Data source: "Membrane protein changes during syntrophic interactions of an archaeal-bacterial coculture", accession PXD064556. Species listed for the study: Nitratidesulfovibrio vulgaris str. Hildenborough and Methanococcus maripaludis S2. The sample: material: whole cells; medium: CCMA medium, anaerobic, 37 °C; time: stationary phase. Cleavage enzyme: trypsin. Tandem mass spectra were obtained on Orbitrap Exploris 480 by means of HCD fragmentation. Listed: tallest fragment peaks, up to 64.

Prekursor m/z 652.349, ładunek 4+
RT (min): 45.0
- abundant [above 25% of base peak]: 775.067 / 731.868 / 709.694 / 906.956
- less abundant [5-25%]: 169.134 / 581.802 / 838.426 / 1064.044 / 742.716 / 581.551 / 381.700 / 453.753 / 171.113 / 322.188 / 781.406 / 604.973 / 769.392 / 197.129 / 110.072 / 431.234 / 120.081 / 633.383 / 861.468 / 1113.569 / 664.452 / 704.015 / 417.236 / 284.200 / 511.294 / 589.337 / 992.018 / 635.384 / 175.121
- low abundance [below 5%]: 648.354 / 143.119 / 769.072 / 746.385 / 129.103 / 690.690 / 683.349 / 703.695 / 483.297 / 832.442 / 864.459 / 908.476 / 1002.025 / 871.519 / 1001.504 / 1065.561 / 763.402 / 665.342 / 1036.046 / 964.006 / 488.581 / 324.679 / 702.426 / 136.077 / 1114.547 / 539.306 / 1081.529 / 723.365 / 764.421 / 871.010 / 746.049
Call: LGLPVGSGIHNVPSAWDWLREFR
Posterior probability: 0.99
Molecular formula: C121H180N34O31; Monoisotopic mass: 2605.3554 Da; Cleavages seen: 14 of 22; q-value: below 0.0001; Protein: Tetrahydromethanopterin S-methyltransferase subunit H (mtrH, Q6LWY7); Protein positions: 219-241; Species: Methanococcus maripaludis; Observed mass: 2605.367 Da; Order not fixed by the main ion series: L1-G2, G8-I9, S14-D17, W18-E21
Peaks accounted for:
175.121 y1
322.188 y2
453.753 y6++
683.349 y10++
731.868 y11++
781.406 y12++
838.426 y13++
906.956 y14++
604.973 y14+++
992.018 y16++
690.690 y17+++
1064.044 y18++
709.694 y18+++
1113.569 y19++
742.716 y19+++
775.067 y20+++
581.551 y20++++
171.113 b2
284.200 b3
723.365 y11-NH3++
143.119 a2
169.134 internal PV-CO
197.129 internal PV
511.294 internal PVGSGI
110.072 imm. H
120.081 imm. F
581.802 y20++++ isotope